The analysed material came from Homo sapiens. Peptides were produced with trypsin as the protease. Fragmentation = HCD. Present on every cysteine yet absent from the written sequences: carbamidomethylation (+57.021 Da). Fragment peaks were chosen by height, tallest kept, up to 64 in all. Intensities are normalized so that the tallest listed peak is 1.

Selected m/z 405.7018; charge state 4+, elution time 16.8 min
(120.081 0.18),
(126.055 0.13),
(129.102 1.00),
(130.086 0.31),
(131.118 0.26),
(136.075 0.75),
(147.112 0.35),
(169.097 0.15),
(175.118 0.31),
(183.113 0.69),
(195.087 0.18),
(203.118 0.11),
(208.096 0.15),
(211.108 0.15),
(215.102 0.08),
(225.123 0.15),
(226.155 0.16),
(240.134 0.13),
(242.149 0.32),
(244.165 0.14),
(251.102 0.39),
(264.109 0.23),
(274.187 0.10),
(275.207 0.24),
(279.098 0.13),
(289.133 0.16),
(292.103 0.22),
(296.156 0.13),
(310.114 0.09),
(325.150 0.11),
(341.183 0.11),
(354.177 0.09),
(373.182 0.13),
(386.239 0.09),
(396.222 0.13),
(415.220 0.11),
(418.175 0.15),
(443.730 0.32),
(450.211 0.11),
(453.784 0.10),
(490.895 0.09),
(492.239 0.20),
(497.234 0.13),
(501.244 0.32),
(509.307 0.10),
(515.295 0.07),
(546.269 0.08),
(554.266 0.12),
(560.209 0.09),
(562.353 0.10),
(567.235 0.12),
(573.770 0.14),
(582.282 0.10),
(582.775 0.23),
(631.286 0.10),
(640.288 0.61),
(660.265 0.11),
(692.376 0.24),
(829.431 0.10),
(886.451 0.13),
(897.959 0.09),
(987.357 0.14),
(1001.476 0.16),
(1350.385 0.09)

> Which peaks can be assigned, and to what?
y1-H2O 129.102
y1-NH3 130.086
imm Y 136.075
y1 147.112
b2-NH3 225.123
b2 242.149
y2 275.207
y7+++ 296.156
int. DGH 310.114
y3-H2O 386.239
y6++ 415.220
int. CKE 418.175
y7++ 443.730
y8-H2O++ 492.239
y8++ 501.244
int. CKEK 546.269
y9-H2O++ 573.770
y9++ 582.775
y10-H2O++ 631.286
y10++ 640.288
y5 692.376
y6 829.431
y7 886.451
y8 1001.476

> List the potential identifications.
IQVDYDGHCKEKK - 0.99

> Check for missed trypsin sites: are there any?
Count: 2. Location: after K10 and K12.

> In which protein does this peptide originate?
Follistatin-related protein 1 (FSTL1, Q12841), residues 90 to 102.